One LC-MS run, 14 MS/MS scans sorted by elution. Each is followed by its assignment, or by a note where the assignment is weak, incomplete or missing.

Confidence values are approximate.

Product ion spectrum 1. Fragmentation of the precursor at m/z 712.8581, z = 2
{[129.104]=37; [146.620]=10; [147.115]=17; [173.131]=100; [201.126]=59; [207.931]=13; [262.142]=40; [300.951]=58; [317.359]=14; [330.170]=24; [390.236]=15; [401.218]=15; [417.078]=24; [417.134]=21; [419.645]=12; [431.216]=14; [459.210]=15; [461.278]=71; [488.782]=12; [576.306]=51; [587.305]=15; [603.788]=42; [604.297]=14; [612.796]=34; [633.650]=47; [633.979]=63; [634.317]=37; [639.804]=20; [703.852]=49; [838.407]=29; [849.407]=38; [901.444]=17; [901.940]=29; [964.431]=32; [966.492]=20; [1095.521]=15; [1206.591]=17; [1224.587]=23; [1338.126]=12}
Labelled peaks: 147.115 = y1 +K, 262.142 = y2 +D, 390.236 = y3 +K, 461.278 = y4 +A, 576.306 = y5 +N[Deamidated], 838.407 = y7 +FD, 966.492 = y8 +K, 1095.521 = y9 +E, 1224.587 = y10 +E, 612.796 = y10²⁺, 201.126 = b2 +TV, 330.170 = b3 +E, 459.210 = b4 +E, 587.305 = b5 +K, 849.407 = b7 +FD, 964.431 = b8 +N[Deamidated], 639.804 = b11²⁺ +AKD, 129.104 = y1-H2O, 1206.591 = y10-H2O, 603.788 = y10-H2O²⁺, 173.131 = a2, 431.216 = a4, 703.852 = parent-H2O²⁺
Hits:
- TVEEKFDN[Deamidated]AKDK - 99%
Theoretical neutral mass: 1423.6831 Da
Precursor mass error: +13.0 ppm

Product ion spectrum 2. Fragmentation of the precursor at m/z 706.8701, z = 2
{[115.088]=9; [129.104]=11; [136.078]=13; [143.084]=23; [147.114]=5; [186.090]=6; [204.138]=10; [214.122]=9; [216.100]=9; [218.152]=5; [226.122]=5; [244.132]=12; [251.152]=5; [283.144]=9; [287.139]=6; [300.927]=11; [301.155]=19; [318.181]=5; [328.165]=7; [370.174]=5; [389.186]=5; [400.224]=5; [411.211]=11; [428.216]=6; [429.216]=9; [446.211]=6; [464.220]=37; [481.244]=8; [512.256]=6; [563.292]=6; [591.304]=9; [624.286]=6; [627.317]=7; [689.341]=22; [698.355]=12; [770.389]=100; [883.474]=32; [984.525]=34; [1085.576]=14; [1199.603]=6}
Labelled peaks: 147.114 = y1 +K, 218.152 = y2 +A, 770.389 = y8, 883.474 = y9 +L, 984.525 = y10 +T, 1085.576 = y11 +T, 1199.603 = y12 +N, 143.084 = b2 +AA, 214.122 = b3 +A, 328.165 = b4 +N, 429.216 = b5 +T, 129.104 = y1-H2O, 591.304 = y12-H2O²⁺, 627.317 = y13-NH3²⁺, 512.256 = b6-H2O, 115.088 = a2, 698.355 = parent-NH3²⁺, 186.090 = AN internal, 216.100 = NT internal, 287.139 = ANT internal
Hits:
- AAANTTLPH[Oxidation]SSGAAK - 40%
- AAANTTLP[Oxidation]HSSGAAK - 30%
- something unlisted - 30%
Localization is not certain.

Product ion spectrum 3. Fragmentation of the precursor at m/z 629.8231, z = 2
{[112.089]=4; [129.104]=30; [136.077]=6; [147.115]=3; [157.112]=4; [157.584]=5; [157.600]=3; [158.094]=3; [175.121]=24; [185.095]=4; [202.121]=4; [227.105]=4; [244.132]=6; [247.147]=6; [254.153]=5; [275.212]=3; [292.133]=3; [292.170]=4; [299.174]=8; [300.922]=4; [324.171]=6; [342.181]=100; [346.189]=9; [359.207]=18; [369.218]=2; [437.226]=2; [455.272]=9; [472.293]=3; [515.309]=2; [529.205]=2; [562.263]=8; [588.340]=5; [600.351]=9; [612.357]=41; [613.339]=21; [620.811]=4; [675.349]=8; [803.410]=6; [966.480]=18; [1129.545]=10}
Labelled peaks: 175.121 = y1 +R, 346.189 = y3 +NG, 562.263 = y5 +TD, 675.349 = y6 +L, 803.410 = y7 +Q, 966.480 = y8 +Y, 1129.545 = y9 +Y, 292.170 = b2 +KY, 157.112 = y1-H2O, 158.094 = y1-NH3, 437.226 = b3-H2O, 620.811 = parent-NH3²⁺, 112.089 = imm(R-NH3), 136.077 = imm(Y)
Hits:
- KYYQLTDNGR with an M+1 precursor - 99%
Theoretical neutral mass: 1256.6149 Da

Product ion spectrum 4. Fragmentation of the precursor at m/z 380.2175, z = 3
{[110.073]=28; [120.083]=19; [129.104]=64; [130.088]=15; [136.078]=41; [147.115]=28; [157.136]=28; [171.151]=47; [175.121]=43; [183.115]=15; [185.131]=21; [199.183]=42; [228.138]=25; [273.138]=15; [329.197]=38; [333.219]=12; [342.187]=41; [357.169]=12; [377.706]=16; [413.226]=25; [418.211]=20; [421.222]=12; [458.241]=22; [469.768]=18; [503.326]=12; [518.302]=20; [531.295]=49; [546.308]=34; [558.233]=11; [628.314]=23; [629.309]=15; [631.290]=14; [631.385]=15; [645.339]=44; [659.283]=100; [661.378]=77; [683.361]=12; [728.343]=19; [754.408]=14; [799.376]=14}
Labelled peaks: 147.115 = y1 +K, 728.343 = y6, 799.376 = y7 +A, 130.088 = y1-NH3, 199.183 = a2, 110.073 = imm(H)
Hits:
- LILASNN[Deamidated]QHK - 25%
- LILASN[Deamidated]NQHK - 10%
- something unlisted - 65%
Localization is not certain.

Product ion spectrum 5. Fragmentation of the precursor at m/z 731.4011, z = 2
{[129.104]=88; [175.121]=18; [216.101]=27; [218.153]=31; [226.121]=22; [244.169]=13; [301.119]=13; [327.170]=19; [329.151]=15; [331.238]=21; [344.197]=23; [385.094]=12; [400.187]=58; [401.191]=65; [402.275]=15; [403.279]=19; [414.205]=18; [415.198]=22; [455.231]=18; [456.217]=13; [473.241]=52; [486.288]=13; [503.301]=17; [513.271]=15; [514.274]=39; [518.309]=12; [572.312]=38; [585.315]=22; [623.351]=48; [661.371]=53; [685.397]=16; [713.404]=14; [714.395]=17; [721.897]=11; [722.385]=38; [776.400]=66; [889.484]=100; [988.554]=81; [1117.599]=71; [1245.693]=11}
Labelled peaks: 175.121 = y1 +R, 503.301 = y4 +SLQ, 661.371 = y6 +SA, 776.400 = y7 +D, 889.484 = y8 +L, 988.554 = y9 +V, 1117.599 = y10 +E, 1245.693 = y11 +K, 623.351 = y11²⁺, 216.101 = b2 +TN, 344.197 = b3 +K, 473.241 = b4 +E, 572.312 = b5 +V, 685.397 = b6 +L, 327.170 = b3-NH3, 455.231 = b4-H2O, 456.217 = b4-NH3, 721.897 = parent-H2O²⁺, 722.385 = parent-NH3²⁺
Hits:
- TNKEVLDSASLQR with an M+1 precursor - 99%
Theoretical neutral mass: 1459.7631 Da

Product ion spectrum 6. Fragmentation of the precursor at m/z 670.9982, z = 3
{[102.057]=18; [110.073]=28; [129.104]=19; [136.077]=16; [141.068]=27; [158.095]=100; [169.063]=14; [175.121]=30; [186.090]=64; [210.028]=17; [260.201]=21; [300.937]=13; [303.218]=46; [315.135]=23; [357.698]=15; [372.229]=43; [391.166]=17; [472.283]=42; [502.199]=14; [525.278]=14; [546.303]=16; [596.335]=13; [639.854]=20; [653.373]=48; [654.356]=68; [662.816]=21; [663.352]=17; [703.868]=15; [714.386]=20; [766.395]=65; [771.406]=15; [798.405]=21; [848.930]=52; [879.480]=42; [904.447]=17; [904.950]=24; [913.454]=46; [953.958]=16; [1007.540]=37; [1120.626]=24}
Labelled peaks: 175.121 = y1 +R, 303.218 = y2 +K, 546.303 = y4 +QD, 766.395 = y6 +GY, 879.480 = y7 +L, 1007.540 = y8 +Q, 1120.626 = y9 +L, 596.335 = y10²⁺ +A, 639.854 = y11²⁺ +S, 798.405 = y14²⁺ +D[Dehydrated]GY, 848.930 = y15²⁺ +T, 913.454 = y16²⁺ +E, 186.090 = b2 +NA, 315.135 = b3 +E, 904.447 = y16-H2O²⁺, 169.063 = b2-NH3, 158.095 = a2, 102.057 = imm(E), 136.077 = imm(Y), 904.950 = y16-H2O²⁺+i
Hits:
- NAETD[Dehydrated]GYSALQLGYQDKR - 80%
- something unlisted - 20%

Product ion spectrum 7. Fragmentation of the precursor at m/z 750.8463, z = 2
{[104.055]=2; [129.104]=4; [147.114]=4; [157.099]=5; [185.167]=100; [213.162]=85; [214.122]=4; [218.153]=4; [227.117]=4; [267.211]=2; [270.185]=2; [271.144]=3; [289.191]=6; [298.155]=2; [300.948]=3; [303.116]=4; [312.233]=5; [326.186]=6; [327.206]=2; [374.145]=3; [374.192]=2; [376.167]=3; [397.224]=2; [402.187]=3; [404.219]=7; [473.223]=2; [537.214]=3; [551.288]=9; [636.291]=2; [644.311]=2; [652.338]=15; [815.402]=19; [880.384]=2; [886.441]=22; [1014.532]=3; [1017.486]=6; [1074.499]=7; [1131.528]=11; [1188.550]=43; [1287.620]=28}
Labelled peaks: 880.384 = y7, 104.055 = imm(M)
Hits:
- VAGETYFMNQHGF - 60%
- something unlisted - 40%

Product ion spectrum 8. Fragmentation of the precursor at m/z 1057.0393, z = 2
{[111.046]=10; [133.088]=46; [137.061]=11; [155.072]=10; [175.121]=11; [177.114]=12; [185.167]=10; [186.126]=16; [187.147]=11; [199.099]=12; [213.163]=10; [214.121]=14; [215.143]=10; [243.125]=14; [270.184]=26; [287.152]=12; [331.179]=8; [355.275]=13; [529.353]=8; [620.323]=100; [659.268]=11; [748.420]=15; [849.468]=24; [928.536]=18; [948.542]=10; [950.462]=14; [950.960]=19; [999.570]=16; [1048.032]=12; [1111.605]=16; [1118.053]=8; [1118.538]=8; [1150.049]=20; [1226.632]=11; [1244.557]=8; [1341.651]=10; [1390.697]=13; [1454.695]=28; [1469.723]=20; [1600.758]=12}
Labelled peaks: 175.121 = y1 +R, 620.323 = y5, 748.420 = y6 +K, 849.468 = y7 +T, 948.542 = y8 +V, 1111.605 = y9 +Y, 1226.632 = y10 +D, 1341.651 = y11 +D, 1469.723 = y13 +GA, 1600.758 = y14 +M, 950.462 = y17²⁺ +GLE, 213.163 = b2 +VL, 270.184 = b3 +G, 185.167 = a2, 1048.032 = parent-NH3²⁺, 950.960 = y17²⁺+i
Hits:
- VLGLEMGADDYVTKPFSNR with an M+1 precursor - 99%
Theoretical neutral mass: 2111.0357 Da

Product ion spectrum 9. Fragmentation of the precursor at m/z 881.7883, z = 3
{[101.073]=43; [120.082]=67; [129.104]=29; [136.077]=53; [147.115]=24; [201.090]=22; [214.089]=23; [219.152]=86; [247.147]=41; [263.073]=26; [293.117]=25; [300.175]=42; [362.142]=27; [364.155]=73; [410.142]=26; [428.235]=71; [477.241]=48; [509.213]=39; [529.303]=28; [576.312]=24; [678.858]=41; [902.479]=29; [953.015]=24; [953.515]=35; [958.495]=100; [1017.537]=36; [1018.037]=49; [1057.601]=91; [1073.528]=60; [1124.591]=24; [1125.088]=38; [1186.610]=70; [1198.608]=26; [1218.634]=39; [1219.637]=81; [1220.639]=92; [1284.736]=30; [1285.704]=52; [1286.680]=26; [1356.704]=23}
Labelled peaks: 147.115 = y1 +K, 1057.601 = y10, 529.303 = y10²⁺, 1284.736 = y12 +NL, 953.015 = y17²⁺, 1017.537 = y18²⁺ +E, 1124.591 = y20²⁺ +DV, 247.147 = b2 +VF, 509.213 = b4 +M[Oxidation]D, 129.104 = y1-H2O, 219.152 = a2, 362.142 = M[Oxidation]DV internal, 410.142 = FM[Oxidation]D internal, 101.073 = imm(Q), 120.082 = imm(F), 136.077 = imm(Y), 953.515 = y17²⁺+i, 1018.037 = y18²⁺+i, 1125.088 = y20²⁺+i
Hits:
- VFM[Oxidation]DVETYEQVNLPDDKIASALK with an M+2 precursor - 90%
Theoretical neutral mass: 2640.2993 Da

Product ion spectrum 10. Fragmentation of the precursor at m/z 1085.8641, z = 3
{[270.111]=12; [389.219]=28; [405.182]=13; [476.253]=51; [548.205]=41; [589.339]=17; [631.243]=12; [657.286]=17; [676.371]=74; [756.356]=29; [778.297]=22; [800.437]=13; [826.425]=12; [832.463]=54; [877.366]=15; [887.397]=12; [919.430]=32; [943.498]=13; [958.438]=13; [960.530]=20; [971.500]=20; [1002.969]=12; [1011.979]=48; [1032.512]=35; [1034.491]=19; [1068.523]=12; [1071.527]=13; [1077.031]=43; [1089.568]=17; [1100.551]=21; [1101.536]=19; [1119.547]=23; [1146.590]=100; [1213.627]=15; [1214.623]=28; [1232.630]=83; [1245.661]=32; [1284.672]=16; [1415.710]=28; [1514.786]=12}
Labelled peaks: 389.219 = y4, 476.253 = y5 +S, 589.339 = y6 +L, 676.371 = y7 +S, 832.463 = y9 +GV, 960.530 = y10 +Q, 1089.568 = y11 +E, 1146.590 = y12 +G, 1245.661 = y13 +V, 1011.979 = y20²⁺, 1068.523 = y21²⁺ +L, 919.430 = b8, 1032.512 = b9 +L, 1119.547 = b10 +S, 1232.630 = b11 +L, 943.498 = y10-NH3, 1002.969 = y20-H2O²⁺, 1101.536 = b10-H2O, 1214.623 = b11-H2O, 270.111 = PDG internal, 548.205 = PDGYD internal
Hits:
- KADFNEDVLSLPDGYDTEVGEQGVSLSGGQK with an M+1 precursor - 90%
Theoretical neutral mass: 3253.5263 Da

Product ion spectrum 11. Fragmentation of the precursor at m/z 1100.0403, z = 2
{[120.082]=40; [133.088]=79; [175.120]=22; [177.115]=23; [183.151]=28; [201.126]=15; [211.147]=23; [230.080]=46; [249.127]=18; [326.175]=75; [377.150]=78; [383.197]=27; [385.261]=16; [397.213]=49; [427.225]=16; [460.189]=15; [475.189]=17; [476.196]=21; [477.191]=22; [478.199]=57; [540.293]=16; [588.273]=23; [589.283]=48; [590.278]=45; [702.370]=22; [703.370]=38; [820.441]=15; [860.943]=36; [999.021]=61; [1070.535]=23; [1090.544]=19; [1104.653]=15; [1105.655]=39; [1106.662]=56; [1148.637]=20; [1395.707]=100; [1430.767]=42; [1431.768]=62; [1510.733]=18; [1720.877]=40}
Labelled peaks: 175.120 = y1 +R, 385.261 = y3 +PI, 820.441 = y7, 1070.535 = y9 +SY, 1395.707 = y12 +PDL, 1510.733 = y13 +D, 1720.877 = y15 +PL, 860.943 = y15²⁺, 230.080 = b2 +ND, 377.150 = b3 +F, 478.199 = b4 +T, 460.189 = b4-H2O, 326.175 = PLD internal, 427.225 = TPLD internal, 120.082 = imm(F)
Hits:
- NDFTPLDPDLSYYSANPIR with an M+1 precursor - 99%
Theoretical neutral mass: 2197.0328 Da

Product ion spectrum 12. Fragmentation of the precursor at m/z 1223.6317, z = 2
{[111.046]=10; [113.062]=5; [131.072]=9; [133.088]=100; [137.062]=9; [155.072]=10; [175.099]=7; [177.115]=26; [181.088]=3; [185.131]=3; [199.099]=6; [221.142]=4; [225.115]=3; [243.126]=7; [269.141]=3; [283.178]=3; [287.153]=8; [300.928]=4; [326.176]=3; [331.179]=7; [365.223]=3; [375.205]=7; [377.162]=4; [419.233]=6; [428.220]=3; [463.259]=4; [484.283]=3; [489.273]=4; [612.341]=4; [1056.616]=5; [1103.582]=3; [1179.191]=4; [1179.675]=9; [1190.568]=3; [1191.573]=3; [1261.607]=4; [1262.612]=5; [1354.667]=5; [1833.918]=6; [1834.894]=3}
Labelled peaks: 489.273 = y4, 1190.568 = y10, 1261.607 = y11 +A, 185.131 = b2 +AL, 484.283 = b5 +LGE, 612.341 = b6 +Q, 1191.573 = y10+i, 1262.612 = y11+i
Hits:
- ALLGEQPLDFVASDEQEINDLK with an M+2 precursor - 90%
Theoretical neutral mass: 2443.2118 Da

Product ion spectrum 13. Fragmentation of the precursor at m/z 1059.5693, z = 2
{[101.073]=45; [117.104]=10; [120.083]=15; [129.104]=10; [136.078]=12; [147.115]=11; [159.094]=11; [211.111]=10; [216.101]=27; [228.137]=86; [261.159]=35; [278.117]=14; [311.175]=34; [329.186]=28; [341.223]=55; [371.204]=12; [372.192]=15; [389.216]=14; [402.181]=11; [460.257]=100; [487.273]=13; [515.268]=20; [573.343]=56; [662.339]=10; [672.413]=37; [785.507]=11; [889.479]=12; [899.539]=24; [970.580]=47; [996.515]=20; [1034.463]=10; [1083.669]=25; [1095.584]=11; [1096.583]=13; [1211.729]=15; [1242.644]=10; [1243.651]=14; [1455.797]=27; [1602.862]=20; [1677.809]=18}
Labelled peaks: 147.115 = y1 +K, 261.159 = y2 +N, 389.216 = y3 +Q, 460.257 = y4 +A, 573.343 = y5 +I, 672.413 = y6 +V, 899.539 = y8 +NI, 970.580 = y9 +A, 1083.669 = y10 +L, 1211.729 = y11 +Q, 1455.797 = y13 +DE, 1602.862 = y14 +F, 329.186 = b3 +ISQ, 515.268 = b4 +W, 662.339 = b5 +F, 1034.463 = b8 +DEQ, 129.104 = y1-H2O, 372.192 = y3-NH3, 311.175 = b3-H2O, 487.273 = a4, 216.101 = SQ internal, 228.137 = NI internal, 402.181 = SQW internal, 101.073 = imm(Q), 120.083 = imm(F), 159.094 = imm(W)
Hits:
- ISQWFDEQLANIVIAQNK with an M+1 precursor - 99%
Theoretical neutral mass: 2116.0953 Da

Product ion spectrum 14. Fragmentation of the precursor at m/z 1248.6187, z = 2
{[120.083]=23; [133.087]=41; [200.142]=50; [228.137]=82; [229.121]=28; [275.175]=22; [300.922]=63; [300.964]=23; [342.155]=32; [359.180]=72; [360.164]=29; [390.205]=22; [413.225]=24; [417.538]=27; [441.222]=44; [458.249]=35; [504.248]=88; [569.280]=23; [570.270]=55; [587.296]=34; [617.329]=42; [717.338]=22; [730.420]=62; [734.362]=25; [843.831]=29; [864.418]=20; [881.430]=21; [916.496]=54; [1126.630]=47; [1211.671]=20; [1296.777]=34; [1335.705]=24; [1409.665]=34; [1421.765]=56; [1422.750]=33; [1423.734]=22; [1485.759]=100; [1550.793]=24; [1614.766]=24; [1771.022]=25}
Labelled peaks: 275.175 = y3 +AGK, 390.205 = y4 +D, 504.248 = y5 +N, 617.329 = y6 +I, 730.420 = y7 +L, 916.496 = y8 +W, 1126.630 = y10 +PI, 1485.759 = y13 +PDM[Oxidation], 228.137 = b2 +QV, 359.180 = b3 +M, 458.249 = b4 +V, 587.296 = b5 +E, 734.362 = b6 +F, 881.430 = b7 +F, 1421.765 = y13-CH4SO, 342.155 = b3-NH3, 441.222 = b4-NH3, 569.280 = b5-H2O, 570.270 = b5-NH3, 717.338 = b6-NH3, 864.418 = b7-NH3, 200.142 = a2, 229.121 = VE internal, 360.164 = MVE internal, 120.083 = imm(F)
Hits:
- QVMVEFFEPDM[Oxidation]PIWLINDAGK with an M+1 precursor - 98%
Theoretical neutral mass: 2494.1913 Da

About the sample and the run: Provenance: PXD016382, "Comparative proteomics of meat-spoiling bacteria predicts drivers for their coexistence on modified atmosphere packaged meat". Sample conditions: material: bacterial cells; medium: meat simulation medium; time: exponential growth phase. Digestion was done with trypsin. The instrument in this experiment was Q Exactive HF-X; ions were fragmented by HCD.